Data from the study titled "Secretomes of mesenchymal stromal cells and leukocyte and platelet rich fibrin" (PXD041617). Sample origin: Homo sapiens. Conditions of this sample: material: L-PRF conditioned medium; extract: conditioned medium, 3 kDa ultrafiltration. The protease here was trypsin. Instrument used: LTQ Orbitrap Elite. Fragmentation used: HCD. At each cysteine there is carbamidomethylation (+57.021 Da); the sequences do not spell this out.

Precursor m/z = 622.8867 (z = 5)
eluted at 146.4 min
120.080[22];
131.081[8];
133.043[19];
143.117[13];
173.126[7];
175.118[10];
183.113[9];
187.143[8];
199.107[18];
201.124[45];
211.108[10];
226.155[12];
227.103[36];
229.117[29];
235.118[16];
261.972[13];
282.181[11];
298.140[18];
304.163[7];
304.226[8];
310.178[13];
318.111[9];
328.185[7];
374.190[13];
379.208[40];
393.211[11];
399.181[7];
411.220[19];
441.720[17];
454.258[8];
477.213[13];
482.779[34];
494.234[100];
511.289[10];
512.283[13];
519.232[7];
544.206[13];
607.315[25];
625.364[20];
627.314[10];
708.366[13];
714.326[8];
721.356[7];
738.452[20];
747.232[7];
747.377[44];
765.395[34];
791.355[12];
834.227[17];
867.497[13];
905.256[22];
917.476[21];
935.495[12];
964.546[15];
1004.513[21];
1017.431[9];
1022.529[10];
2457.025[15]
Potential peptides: no reliable match
Observed mass: 3109.397 Da